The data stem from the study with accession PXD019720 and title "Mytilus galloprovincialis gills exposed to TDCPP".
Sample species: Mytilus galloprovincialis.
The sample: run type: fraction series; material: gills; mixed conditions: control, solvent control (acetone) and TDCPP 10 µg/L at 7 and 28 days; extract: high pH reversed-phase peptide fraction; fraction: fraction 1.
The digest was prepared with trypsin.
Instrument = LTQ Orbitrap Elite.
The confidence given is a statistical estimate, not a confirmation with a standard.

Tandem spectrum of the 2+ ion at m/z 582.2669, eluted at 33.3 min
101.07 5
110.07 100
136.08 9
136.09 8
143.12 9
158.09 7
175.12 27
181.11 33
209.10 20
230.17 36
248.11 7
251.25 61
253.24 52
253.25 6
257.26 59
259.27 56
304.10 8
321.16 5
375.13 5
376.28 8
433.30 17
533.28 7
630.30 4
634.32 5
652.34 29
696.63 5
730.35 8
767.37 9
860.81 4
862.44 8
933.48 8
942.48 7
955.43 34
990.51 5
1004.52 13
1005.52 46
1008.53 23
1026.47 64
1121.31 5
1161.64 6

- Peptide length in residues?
  10 residues.

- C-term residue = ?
  R (arginine).

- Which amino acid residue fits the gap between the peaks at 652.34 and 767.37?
  The match is aspartate (D): gap 115.03, residue mass 115.03.

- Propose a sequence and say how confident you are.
  HAGMDVQSYR
Conf.: 0.99

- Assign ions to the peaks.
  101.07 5 Imm-Q
110.07 100 Imm-H
136.08 9 Imm-Y
136.09 8 ?
143.12 9 ?
158.09 7 y_1-NH3
175.12 27 y_1
181.11 33 a_2
209.10 20 b_2
230.17 36 ?
248.11 7 b_3-H2O
251.25 61 ?
253.24 52 ?
253.25 6 ?
257.26 59 ?
259.27 56 ?
304.10 8 internal-GMD
321.16 5 y_2-NH3
375.13 5 internal-AGMD
376.28 8 ?
433.30 17 ?
533.28 7 ?
630.30 4 ?
634.32 5 ?
652.34 29 y_5
696.63 5 ?
730.35 8 ?
767.37 9 y_6
860.81 4 ?
862.44 8 ?
933.48 8 ?
942.48 7 ?
955.43 34 y_8
990.51 5 ?
1004.52 13 ?
1005.52 46 ?
1008.53 23 ?
1026.47 64 y_9
1121.31 5 ?
1161.64 6 ?

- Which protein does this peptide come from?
  Aspartate aminotransferase (MGAL_10B071831, A0A8B6G9A0), residues 169 to 178.

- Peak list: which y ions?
  y1, y5, y6, y8 and y9.

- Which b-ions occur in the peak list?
  b2.